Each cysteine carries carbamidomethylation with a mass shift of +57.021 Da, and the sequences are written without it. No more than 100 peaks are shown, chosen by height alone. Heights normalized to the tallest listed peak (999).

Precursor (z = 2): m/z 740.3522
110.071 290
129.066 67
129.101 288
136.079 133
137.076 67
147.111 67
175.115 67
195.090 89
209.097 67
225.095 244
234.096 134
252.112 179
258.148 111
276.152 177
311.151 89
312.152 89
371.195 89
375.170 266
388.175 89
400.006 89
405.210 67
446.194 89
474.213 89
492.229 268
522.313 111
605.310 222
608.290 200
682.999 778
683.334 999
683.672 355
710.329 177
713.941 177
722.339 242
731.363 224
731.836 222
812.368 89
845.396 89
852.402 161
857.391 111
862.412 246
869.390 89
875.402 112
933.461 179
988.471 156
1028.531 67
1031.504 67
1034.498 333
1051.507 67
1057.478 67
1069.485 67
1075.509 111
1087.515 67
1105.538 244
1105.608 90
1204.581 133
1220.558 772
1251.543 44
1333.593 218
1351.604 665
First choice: KMDATAQELSEEK
Estimated confidence: very strong
Molecular formula: C60H102N16O25S
Calculated mass: 1478.6923 Da
Intensity explained: 46%
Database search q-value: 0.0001
Order not shown by the fragments: Q7-E8
Peak assignments:
147.111	y1
276.152	y2
492.229	y4
605.310	y5
862.412	y7
933.461	y8
1034.498	y9
1105.538	y10
1220.558	y11
1351.604	y12
375.170	b3
875.402	b8
988.471	b9
1075.509	b10
1333.593	b12
129.101	y1-18
258.148	y2-18
388.175	y3-17
474.213	y4-18
845.396	y7-17
1087.515	y10-18
857.391	b8-18
1057.478	b10-18
731.836	precursor-17(2+)

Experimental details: Recorded for this sample: organism: Hordeum vulgare; strain: Golden Promise; material: embryo; extract: phosphopeptide enrichment (HAMMOC, titania). Proteins were cut into peptides with trypsin. The data come from TripleTOF 5600.